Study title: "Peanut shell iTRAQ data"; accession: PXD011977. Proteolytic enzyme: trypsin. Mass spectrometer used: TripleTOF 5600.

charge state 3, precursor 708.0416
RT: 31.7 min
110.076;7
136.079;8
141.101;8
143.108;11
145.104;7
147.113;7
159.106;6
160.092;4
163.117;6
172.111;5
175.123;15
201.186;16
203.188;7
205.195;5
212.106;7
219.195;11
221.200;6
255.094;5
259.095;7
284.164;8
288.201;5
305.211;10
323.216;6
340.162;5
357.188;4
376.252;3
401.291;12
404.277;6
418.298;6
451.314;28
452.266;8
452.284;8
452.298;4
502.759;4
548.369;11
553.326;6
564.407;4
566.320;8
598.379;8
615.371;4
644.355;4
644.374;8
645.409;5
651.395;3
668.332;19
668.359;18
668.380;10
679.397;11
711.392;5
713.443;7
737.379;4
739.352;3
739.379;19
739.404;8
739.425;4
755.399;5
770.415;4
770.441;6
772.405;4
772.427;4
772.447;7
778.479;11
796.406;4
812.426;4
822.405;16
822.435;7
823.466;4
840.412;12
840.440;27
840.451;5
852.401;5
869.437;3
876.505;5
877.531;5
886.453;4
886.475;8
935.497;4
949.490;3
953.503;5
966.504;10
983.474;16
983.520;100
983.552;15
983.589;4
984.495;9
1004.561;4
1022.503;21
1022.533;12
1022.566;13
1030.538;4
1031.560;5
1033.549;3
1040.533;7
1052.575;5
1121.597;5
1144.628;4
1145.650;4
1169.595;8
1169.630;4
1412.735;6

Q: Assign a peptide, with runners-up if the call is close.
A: {"[+304.2054]-FTDATISVPNQGADLIR": "99%"}

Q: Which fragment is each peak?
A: y2 +IR at 288.201, y3 +L at 401.291, y6 +GAD at 644.374, y7 +Q at 772.427, y8 +N at 886.475, y9 +P at 983.520, y11 +SV at 1169.630, b1 +[+304.2054]-F at 452.284, b2 +T at 553.326, b3 +D at 668.359, b4 +A at 739.404, b5 +T at 840.440, y7-NH3 at 755.399, y8-NH3 at 869.437, y9-NH3 at 966.504, b5-H2O at 822.435, b6-H2O at 935.497, b7-H2O at 1022.533, b8-H2O at 1121.597, int. SVP at 284.164, int. PNQ at 340.162, cleaved tag at 305.211

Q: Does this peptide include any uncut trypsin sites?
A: Zero missed sites.

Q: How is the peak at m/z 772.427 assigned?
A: Assignment for m/z 772.427: y7, i.e. the last 7 residues (QGADLIR), charge 1+.